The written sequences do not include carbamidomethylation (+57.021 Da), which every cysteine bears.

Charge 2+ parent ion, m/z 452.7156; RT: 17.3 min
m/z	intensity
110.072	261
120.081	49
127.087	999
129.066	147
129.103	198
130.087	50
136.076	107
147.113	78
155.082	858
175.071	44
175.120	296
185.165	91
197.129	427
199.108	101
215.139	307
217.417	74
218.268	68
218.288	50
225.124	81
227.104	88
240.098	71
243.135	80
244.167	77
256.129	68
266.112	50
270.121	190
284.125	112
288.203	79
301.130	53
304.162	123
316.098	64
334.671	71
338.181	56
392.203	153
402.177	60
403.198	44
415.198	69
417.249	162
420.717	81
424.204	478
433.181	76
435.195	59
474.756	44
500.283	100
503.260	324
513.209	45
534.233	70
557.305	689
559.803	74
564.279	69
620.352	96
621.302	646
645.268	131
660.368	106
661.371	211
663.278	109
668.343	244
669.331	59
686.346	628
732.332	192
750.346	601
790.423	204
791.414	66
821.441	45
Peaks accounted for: 175.120 is y1 | 304.162 is y2 | 417.249 is y3 | 564.279 is y4 | 621.302 is y5 | 750.346 is y6 | 424.204 is y7(2+) | 155.082 is b2 | 284.125 is b3 | 500.283 is y4-64 | 557.305 is y5-64 | 686.346 is y6-64 | 732.332 is y6-18 | 392.203 is y7-64(2+) | 415.198 is y7-18(2+) | 266.112 is b3-18 | 127.087 is a2 | 256.129 is a3 | 420.717 is parent-64(2+) | 199.108 is int(PE-28) | 215.139 is int(LE-28) | 225.124 is int(LE-18) | 227.104 is int(PE) | 243.135 is int(LE)
Call: GPEGM(+15.99)LER
Confidence: 0.99
Other candidates: n/a
Modified residues: oxidation on M5
Formula: C36H61N11O14S
Monoisotopic mass: 903.4120 Da
Mass error: +5.1 ppm
Share of listed intensity explained: 62%
Source protein: Intracellular hyaluronan-binding protein 4 (HABP4, Q5JVS0)
Protein positions: 135-142

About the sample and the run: The sample is from Homo sapiens. Proteolysis was carried out with trypsin. Data were collected with HCD fragmentation on Q Exactive.